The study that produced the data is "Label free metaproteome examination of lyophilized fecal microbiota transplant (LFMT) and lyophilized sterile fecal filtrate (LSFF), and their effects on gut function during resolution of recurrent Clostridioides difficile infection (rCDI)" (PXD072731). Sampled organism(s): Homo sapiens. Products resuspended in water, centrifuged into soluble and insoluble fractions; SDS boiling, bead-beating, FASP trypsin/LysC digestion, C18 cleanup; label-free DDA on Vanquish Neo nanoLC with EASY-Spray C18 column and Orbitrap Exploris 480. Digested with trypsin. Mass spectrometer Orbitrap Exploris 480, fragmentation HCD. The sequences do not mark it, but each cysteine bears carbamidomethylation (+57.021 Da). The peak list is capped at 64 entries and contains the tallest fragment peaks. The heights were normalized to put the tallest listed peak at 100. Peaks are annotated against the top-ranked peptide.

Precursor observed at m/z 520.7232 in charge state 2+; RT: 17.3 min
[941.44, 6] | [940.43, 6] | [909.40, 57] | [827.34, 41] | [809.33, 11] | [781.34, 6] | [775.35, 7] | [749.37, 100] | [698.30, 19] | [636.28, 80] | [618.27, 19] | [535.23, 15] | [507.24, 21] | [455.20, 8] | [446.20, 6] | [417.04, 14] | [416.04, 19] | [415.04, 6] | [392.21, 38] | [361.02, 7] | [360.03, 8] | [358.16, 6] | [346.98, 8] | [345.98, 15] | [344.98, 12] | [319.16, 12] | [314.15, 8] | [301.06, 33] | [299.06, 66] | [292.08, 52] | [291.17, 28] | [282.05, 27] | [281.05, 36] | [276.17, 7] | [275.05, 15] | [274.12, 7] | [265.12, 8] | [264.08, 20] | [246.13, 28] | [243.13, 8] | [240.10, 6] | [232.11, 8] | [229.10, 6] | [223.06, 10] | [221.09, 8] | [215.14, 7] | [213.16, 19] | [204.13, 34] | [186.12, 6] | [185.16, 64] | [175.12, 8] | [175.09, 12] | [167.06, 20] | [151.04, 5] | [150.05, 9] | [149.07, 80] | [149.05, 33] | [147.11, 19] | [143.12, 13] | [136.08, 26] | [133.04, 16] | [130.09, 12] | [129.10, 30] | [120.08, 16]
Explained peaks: 147.11 (y1) | 204.13 (y2) | 291.17 (y3) | 392.21 (y4) | 507.24 (y5) | 636.28 (y6) | 749.37 (y7) | 909.40 (y8) | 455.20 (y8^2) | 292.08 (b2) | 129.10 (y1-18) | 130.09 (y1-17) | 186.12 (y2-18) | 618.27 (y6-18) | 446.20 (y8-18^2) | 264.08 (a2) | 358.16 (int(IED)) | 133.04 (imm. C(cam))
Rank 1: MCIEDTSGK, 0.99
Formula: C40H69N11O17S2
Calculated monoisotopic mass: 1039.4314 Da
Precursor mass error: +0.4 ppm
Cleavages seen: 8 of 8
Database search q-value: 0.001
Protein: Sucrase-isomaltase, intestinal (SI, P14410)
Protein's organism: Homo sapiens
Peptide ends: one end was not made by the enzyme
Residues whose order the peaks leave open: none